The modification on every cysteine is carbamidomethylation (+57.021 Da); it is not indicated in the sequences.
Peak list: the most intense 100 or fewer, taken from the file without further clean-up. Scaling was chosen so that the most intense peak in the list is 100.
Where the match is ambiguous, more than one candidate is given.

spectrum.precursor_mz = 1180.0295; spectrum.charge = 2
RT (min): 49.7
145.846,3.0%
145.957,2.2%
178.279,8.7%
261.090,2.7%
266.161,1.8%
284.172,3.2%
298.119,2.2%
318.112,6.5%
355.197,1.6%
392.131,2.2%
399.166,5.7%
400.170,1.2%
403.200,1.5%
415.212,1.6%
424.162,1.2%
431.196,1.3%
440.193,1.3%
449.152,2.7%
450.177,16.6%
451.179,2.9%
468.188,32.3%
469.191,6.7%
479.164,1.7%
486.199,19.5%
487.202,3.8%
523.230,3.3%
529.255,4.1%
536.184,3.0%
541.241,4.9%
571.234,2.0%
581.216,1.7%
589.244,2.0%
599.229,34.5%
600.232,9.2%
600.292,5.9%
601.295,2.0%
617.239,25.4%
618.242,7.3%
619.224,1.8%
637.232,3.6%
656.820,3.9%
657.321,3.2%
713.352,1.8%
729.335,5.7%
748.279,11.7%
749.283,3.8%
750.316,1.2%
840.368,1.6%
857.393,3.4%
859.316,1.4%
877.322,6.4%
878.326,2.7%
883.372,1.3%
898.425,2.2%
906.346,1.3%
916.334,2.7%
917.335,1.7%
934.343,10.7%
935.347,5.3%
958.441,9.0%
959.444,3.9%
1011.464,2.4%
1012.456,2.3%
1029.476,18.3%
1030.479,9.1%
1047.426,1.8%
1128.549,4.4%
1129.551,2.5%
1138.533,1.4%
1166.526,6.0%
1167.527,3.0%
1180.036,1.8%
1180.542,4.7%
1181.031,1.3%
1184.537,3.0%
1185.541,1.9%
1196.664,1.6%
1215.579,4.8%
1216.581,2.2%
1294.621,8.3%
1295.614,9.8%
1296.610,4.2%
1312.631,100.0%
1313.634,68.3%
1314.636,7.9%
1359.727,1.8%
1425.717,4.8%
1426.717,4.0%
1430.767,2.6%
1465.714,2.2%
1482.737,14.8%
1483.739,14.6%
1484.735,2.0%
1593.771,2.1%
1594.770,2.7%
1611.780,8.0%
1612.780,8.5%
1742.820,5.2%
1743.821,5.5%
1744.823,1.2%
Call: (-17.03)-QWTSMMEGLPSVATQEANMHK
P(correct): 99%
Modified residues: cyclisation to pyroglutamate on the N-terminus
Monoisotopic mass: 2358.0443 Da
Precursor mass error: +0.1 ppm
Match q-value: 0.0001
Source protein: Trinucleotide repeat-containing gene 6B protein (TNRC6B, Q9UPQ9)
Residues: 1398-1418
Species: Homo sapiens
Residues whose order the peaks leave open: Q1-W2, H20-K21
Interpreted peaks: 261.090 int. ME | 266.161 y2-H2O | 284.172 y2 | 298.119 b2 | 318.112 int. MEG | 355.197 int. GLPS | 392.131 int. MME | 399.166 b3 | 400.170 b3 iso1 | 415.212 y3 | 431.196 int. MEGL | 449.152 int. MMEG | 468.188 b4-H2O | 469.191 b4-H2O iso1 | 479.164 int. SMME | 486.199 b4 | 487.202 b4 iso1 | 529.255 y4 | 589.244 a5 | 599.229 b5-H2O | 600.232 b5-H2O iso1 | 600.292 y5 | 601.295 y5 iso1 | 617.239 b5 | 618.242 b5 iso1 | 656.820 y12(2+) | 657.321 y12(2+) iso1 | 729.335 y6 | 748.279 b6 | 749.283 b6 iso1 | 840.368 y7-NH3 | 857.393 y7 | 859.316 b7-H2O | 877.322 b7 | 878.326 b7 iso1 | 906.346 a8 | 916.334 b8-H2O | 917.335 b8-H2O iso1 | 934.343 b8 | 935.347 b8 iso1 | 958.441 y8 | 959.444 y8 iso1 | 1011.464 y9-H2O | 1029.476 y9 | 1030.479 y9 iso1 | 1047.426 b9 | 1128.549 y10 | 1129.551 y10 iso1 | 1180.036 precursor(2+) | 1180.542 precursor(2+) iso1 | 1215.579 y11 | 1216.581 y11 iso1 | 1294.621 y12-H2O | 1295.614 y12-NH3 | 1296.610 y12-NH3 iso1 | 1312.631 y12 | 1313.634 y12 iso1 | 1314.636 y12 iso2 | 1425.717 y13 | 1426.717 y13 iso1 | 1465.714 y14-NH3 | 1482.737 y14 | 1483.739 y14 iso1 | 1484.735 y14 iso2 | 1593.771 y15-H2O | 1594.770 y15-H2O iso1 | 1611.780 y15 | 1612.780 y15 iso1 | 1742.820 y16 | 1743.821 y16 iso1 | 1744.823 y16 iso2

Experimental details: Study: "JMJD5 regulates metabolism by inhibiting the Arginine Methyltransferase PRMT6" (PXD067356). The study's record names Homo sapiens and Mus musculus. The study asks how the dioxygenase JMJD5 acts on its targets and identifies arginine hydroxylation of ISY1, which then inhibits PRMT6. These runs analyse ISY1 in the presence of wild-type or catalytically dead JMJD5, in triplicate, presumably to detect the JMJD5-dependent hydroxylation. The digest was prepared with trypsin. Setup: Orbitrap Fusion Lumos, HCD.